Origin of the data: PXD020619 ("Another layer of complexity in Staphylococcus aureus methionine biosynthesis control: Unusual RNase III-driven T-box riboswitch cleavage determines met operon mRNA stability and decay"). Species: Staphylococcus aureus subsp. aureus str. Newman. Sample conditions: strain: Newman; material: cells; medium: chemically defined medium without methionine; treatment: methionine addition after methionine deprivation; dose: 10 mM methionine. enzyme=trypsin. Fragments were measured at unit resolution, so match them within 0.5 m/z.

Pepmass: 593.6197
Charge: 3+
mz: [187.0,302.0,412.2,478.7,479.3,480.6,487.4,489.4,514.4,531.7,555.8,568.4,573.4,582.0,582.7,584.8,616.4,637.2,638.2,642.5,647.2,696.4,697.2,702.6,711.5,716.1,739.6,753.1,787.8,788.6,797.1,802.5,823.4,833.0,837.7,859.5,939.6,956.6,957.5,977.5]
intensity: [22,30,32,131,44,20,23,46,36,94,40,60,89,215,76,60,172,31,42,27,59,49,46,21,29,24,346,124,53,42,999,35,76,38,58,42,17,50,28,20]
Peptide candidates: {"DAN[Deamidated]GQQHAPGWGLDALK": "95%"}
PTMs: deamidation on N3
Explained intensity: 73%
Protein: Uncharacterized protein (NWMN_0347, A0A0H3K6W6)
Protein's organism: Staphylococcus aureus
Neutral mass: 1777.837 Da
Stretches of unproven order: D1-A2, G4-Q5, Q6-H7, G12-K17
Ions assigned: [(797.1, "y15^2"), (739.6, "y14^2"), (582.0, "b11^2"), (616.4, "y6"), (478.7, "y9^2"), (531.7, "y15^3"), (573.4, "b11-H2O^2"), (823.4, "b8"), (647.2, "y12^2"), (956.6, "y9"), (489.4, "b10^2"), (859.5, "y8"), (514.4, "y10^2"), (802.5, "y7"), (412.2, "b8^2"), (302.0, "b3"), (957.5, "y9 M+1"), (187.0, "b2"), (977.5, "b10")]